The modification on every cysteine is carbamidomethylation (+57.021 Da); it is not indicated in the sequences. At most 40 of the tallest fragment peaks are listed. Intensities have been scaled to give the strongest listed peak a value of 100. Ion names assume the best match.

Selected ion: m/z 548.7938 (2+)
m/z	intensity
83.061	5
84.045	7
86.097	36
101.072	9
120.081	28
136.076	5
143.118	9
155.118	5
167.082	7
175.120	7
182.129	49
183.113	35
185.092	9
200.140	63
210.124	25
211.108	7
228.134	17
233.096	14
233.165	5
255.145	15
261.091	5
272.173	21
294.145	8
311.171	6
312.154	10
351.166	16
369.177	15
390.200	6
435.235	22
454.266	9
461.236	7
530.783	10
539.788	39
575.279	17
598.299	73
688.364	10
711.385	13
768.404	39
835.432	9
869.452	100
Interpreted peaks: 175.120: y1, 272.173: y2, 435.235: y3, 598.299: y4, 711.385: y5, 768.404: y6, 869.452: y7, 228.134: b2, 255.145: y2-NH3, 210.124: b2-H2O, 211.108: b2-NH3, 311.171: b3-H2O, 312.154: b3-NH3, 369.177: b4-NH3, 101.072: a1, 200.140: a2, 539.788: precursor-H2O^2, 84.045: Imm-Q-NH3, 86.097: Imm-L/I, 136.076: Imm-Y
Candidates:
  QVTGIYYPR | 99%
PTMs: none | Monoisotopic mass: 1095.5713 Da | Explained intensity: 67% | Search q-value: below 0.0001 | Organism: Photorhabdus laumondii

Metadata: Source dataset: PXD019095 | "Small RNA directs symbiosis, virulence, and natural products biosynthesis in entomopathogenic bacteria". Source organism: Photorhabdus laumondii. Cleavage enzyme: trypsin. Measured on Q Exactive.